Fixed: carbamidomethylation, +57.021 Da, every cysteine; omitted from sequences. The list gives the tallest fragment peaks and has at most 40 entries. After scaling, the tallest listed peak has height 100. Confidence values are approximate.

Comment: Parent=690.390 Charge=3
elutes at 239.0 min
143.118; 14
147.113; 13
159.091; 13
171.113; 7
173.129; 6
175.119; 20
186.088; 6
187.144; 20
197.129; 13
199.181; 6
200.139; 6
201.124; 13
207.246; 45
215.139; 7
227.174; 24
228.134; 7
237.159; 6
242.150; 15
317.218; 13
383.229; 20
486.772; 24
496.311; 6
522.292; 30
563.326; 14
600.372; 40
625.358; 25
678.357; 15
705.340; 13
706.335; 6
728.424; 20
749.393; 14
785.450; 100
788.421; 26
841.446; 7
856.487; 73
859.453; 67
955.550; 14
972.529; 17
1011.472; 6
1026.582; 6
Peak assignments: {"143.118": "internal-AV-28", "147.113": "y_1", "171.113": "internal-AV", "186.088": "internal-AGG", "200.139": "internal-VQ-28", "227.174": "a_2", "228.134": "internal-VQ", "237.159": "b_2-18", "242.150": "internal-QI", "317.218": "y_3", "383.229": "b_3", "496.311": "b_4", "600.372": "y_6", "625.358": "b_5", "728.424": "y_8", "785.450": "y_9", "788.421": "b_6", "841.446": "b_7-18", "856.487": "y_10", "859.453": "b_7", "955.550": "y_11", "972.529": "b_8", "1026.582": "y_12"}
Candidate: [Acetyl]-LVQIEYALAAVAGGAPSVGIK 0.99
PTMs: acetylation on the N-terminus | Formula: C95H157N23O28 | Calculated monoisotopic mass: 2068.1568 Da | Cleavages seen: 14 of 20 | Source protein: Proteasome subunit alpha type-2 (PSMA2, P25787) | Position in protein: 19-39 | Measured neutral mass: 2068.148 Da | Stretches of unproven order: L1-Q3, G14-A15, P16-V18, G19-I20

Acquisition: Organism of origin: Homo sapiens. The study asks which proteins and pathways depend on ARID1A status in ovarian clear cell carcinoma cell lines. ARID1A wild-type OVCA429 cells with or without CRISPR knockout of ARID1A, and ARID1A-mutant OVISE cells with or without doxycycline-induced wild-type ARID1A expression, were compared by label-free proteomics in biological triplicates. Cells lysed in SDS buffer, briefly run on NuPAGE gel, in-gel trypsin digestion; nanoACQUITY UPLC BEH C18 245 min gradient, Q Exactive Plus or HF, top-20 DDA; MaxQuant LFQ. Experimental condition: strain: OVISE; material: cultured cells; genotype: ARID1A mutant with tet-inducible wild-type ARID1A; treatment: vehicle (DMSO); time: 96 h; medium: RPMI 1640 with 10% fetal calf serum. Cleavage enzyme: trypsin. Fragmentation was done with HCD.